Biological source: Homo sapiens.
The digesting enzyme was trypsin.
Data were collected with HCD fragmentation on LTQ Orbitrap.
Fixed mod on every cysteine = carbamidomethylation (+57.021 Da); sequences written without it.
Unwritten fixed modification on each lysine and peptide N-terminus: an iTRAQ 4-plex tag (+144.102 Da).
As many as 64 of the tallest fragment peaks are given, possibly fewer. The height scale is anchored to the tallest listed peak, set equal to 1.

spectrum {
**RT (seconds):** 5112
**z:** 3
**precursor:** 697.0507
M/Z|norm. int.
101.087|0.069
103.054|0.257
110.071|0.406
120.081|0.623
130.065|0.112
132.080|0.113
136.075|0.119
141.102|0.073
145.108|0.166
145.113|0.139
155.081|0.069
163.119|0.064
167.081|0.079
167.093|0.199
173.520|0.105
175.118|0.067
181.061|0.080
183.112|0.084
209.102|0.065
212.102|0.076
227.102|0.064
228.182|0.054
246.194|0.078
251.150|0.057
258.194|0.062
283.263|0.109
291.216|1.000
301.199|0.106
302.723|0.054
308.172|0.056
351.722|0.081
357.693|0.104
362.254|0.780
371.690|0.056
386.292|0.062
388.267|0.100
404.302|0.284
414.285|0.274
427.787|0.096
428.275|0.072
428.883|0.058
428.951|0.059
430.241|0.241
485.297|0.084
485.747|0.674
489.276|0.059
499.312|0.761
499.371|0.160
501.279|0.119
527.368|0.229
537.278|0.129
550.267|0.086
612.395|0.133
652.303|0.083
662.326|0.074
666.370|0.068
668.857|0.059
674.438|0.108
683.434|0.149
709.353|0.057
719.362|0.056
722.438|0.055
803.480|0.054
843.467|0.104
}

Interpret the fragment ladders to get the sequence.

The precursor, m/z 697.0507 with charge state 3+, has neutral mass 2088.130 Da.

Starting from water plus a proton (19.018), the y series reads from the C-terminus:
y1 291.216: +272.198 = K(+144.10)
y2 362.254: +71.038 = A
y3 499.312: +137.058 = H
y4 612.395: +113.083 = L/I
y5 683.434: +71.039 = A
y6 843.467: +160.033 = C(+57.02)
MH+ - last y ion: 1245.67 = a gap that this step does not resolve

From a start of one proton (1.007), the b ions read from the N-terminal end:
b1 258.194: +257.187 = L/I with the terminal +144.10
b? 414.285: +156.091 = perhaps R, or G + V (order unknown)
b? 527.368: +113.083 = L/I
b? 674.438: +147.070 = F
b? 803.480: +129.042 = E

b 803.480 plus y 843.467 differs from the neutral mass plus two protons by 443.20 = a gap that this step does not resolve

Sequence with mass gaps: L[156.091 Da]LFE[443.20 Da]CALHAK. L stands for leucine or isoleucine, which have the same mass.

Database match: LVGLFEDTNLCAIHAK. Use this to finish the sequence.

- VG: calculated 156.090, observed 156.091
- DTNL: calculated 443.202, observed 443.20
Whole peptide: calculated 2088.128 Da, measured 2088.130.

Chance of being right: 0.99
Fragment assignments: {"y1": 291.22, "y2": 362.25, "y3": 499.31, "immonium F": 120.08, "immonium H": 110.07, "b3": 414.29, "b4": 527.37, "a4": 499.37, "y5": 683.43, "y4": 612.40, "b5": 674.44, "y6": 843.47, "int. HA": 209.10, "a3": 386.29, "b1": 258.19, "int. IH": 251.15, "b6": 803.48}